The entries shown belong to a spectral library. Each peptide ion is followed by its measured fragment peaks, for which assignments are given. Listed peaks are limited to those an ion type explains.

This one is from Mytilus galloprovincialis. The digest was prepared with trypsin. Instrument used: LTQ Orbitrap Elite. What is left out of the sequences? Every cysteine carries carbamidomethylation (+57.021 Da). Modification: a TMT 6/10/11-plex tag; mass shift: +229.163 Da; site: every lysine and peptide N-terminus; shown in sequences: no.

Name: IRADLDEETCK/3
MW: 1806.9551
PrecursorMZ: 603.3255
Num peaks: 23
102.055 27 imm. E
133.043 14 imm. C(cam)
230.170 100 cleaved tag
343.214 13 b4++
343.254 11 b1
376.276 63 y1
457.264 8 b6++
536.307 43 y2
637.355 53 y3
668.393 64 b4-NH3
685.421 18 b4
748.383 16 y4-H2O
766.396 22 y4
895.436 18 y5
896.508 51 b6-NH3
913.529 39 b6
1010.469 8 y6
1025.547 16 b7-NH3
1042.566 18 b7
1123.544 12 y7
1143.622 15 a8
1171.606 11 b8
1292.567 14 y9-NH3
Confidence: 99%

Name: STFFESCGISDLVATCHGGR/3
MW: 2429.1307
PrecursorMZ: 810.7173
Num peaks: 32
102.055 14 imm. E
110.071 42 imm. H
120.081 40 imm. F
133.043 11 imm. C(cam)
230.170 43 cleaved tag
289.162 8 y3
316.150 8 internal ISD
418.250 17 b2
426.221 7 y4
565.318 74 b3
586.253 15 y5
684.393 13 a4
687.300 21 y6
712.386 92 b4
758.337 72 y7
813.435 9 a5
840.381 7 y8-NH3
841.429 76 b5
857.406 64 y8
910.451 18 b6-H2O
928.458 41 b6
953.468 9 y9-NH3
954.471 9 y9-NH3 isotope
970.495 32 y9
1060.497 21 a7
1085.515 16 y10
1088.493 22 b7
1145.510 74 b8
1154.535 7 y11-H2O
1172.545 100 y11
1342.644 8 y13
1460.657 24 b11
Confidence: 99%

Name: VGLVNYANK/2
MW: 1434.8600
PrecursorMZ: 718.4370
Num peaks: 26
136.076 9 imm. Y
230.170 100 cleaved tag
270.181 3 internal GLV
301.243 21 a1
329.239 16 b1
358.264 2 a2
376.276 15 y1
386.260 24 b2
471.350 23 a3
473.292 3 y2-NH3
490.319 17 y2
499.344 32 b3
561.354 19 y3
570.418 6 a4
598.413 17 b4
684.456 4 a5
712.456 28 b5
724.419 18 y4
838.462 27 y5
847.529 8 a6
875.518 17 b6
937.529 14 y6
946.554 7 b7
1050.613 3 y7
1090.599 3 y8-NH3
1107.634 22 y8
Confidence: 99%

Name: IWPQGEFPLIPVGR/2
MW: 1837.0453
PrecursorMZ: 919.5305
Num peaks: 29
120.081 12 imm. F
175.119 8 y1
183.149 4 internal PL-CO
211.145 5 internal PL
226.119 4 internal PQ
230.170 65 cleaved tag
283.141 3 internal PQG
315.259 32 a1
343.254 46 b1
411.235 7 y4-NH3
412.183 8 internal PQGE
428.261 21 y4
501.340 7 a2
529.333 20 b2
541.347 3 y5
559.252 8 internal PQGEF
751.482 17 y7
754.443 3 b4
898.550 22 y8
912.512 3 a6
940.510 19 b6
1084.615 15 y10
1087.574 17 b7
1212.669 8 y11
1269.725 3 a9
1291.708 5 y12-H2O
1297.716 5 b9
1309.726 100 y12
1495.802 39 y13
Confidence: 99%